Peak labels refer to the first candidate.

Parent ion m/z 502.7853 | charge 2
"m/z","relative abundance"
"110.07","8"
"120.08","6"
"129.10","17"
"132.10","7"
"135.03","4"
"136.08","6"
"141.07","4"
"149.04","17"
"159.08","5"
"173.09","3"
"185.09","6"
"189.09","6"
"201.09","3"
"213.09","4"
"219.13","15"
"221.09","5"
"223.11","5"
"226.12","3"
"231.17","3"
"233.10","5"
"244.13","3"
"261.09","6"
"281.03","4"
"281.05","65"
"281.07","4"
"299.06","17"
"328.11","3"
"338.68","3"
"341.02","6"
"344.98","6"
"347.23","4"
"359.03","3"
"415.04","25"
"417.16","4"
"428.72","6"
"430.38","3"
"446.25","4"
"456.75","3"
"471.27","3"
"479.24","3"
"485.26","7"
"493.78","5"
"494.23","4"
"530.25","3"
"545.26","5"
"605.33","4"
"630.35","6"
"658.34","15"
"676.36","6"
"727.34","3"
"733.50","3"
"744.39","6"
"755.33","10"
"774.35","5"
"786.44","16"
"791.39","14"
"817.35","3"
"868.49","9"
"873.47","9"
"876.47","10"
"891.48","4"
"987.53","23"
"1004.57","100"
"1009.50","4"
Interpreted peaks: 132.10: y1 +L, 219.13: y2 +S, 347.23: y3 +K, 876.47: y8, 244.13: b2 +KD, 545.26: b5 +TEA, 658.34: b6 +I, 786.44: b7 +K, 873.47: b8 +S, 226.12: b2-18, 428.72: b8-17^2, 630.35: a6, 493.78: p-18^2, 1004.57: p
Candidate sequences: {"KDTEAIKSL": "very strong, 99%"}
Precursor error: +1.1 ppm
Protein's organism: Homo sapiens
Precursor neutral mass: 1003.556 Da
Probable second peptide in the scan: DPDADRTTL, charge 2, m/z 502.24; its peaks: 213.09: b2, 328.11: b3, 605.33: y5, 676.36: y6, 791.39: y7

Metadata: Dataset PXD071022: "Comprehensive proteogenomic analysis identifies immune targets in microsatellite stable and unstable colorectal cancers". Taxon: Homo sapiens. The sample: material: primary tumor tissue (large intestine); clinical group: colorectal adenocarcinoma; extract: HLA class I peptides (W6/32 immunoprecipitation). The workflow contained no protease digestion step. Spectra were acquired on Orbitrap Ascend.